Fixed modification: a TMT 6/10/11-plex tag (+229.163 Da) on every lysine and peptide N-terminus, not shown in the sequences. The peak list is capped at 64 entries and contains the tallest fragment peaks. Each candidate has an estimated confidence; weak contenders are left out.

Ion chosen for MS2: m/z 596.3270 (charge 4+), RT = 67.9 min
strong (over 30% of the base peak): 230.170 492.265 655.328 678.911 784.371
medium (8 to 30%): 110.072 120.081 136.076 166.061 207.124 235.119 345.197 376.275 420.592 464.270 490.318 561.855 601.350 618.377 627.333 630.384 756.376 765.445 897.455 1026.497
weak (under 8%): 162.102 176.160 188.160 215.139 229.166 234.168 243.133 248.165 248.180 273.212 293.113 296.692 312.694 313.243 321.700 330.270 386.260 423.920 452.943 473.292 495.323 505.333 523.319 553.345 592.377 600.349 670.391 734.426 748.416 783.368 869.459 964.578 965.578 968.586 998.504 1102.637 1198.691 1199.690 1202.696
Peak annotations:
| m/z | ion |
|---|---|
| 110.072 | immonium H |
| 120.081 | immonium F |
| 136.076 | immonium Y |
| 207.124 | internal PH-CO |
| 215.139 | internal EL-CO |
| 230.170 | cleaved tag |
| 235.119 | internal PH |
| 243.133 | internal EL |
| 293.113 | internal YE |
| 345.197 | b1 |
| 376.275 | y1 |
| 420.592 | y6^3 |
| 452.943 | y7^3 |
| 464.270 | a2 |
| 473.292 | y2-NH3 |
| 490.318 | y2 |
| 492.265 | b2 |
| 495.323 | internal HK |
| 505.333 | internal KF |
| 553.345 | y5-NH3^2 |
| 561.855 | y5^2 |
| 592.377 | internal PHK |
| 601.350 | y3-NH3 |
| 618.377 | y3 |
| 627.333 | a3 |
| 630.384 | y6^2 |
| 655.328 | b3 |
| 670.391 | y7-NH3^2 |
| 678.911 | y7^2 |
| 734.426 | y8-H2O^2 |
| 748.416 | y4-NH3 |
| 756.376 | a4 |
| 765.445 | y4 |
| 784.371 | b4 |
| 869.459 | a5 |
| 897.455 | b5 |
| 998.504 | a6 |
| 1026.497 | b6 |
Best hit: DFYELEPHKFQNK
Probability correct: 99%
Not ruled out: nothing close
Modified residues: only the fixed ones
Precursor error: -8.4 ppm
Matched intensity: 85%
Bond coverage: 12 of 12
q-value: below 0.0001

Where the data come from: The sample was taken from Equus caballus. Experimental condition: strain: Thoroughbred; material: gluteus medius muscle; mixed groups: 5 RER-susceptible and 5 control horses in one TMT11 multiplex. Digestion was done with trypsin. Note that the instrument was Q Exactive HF.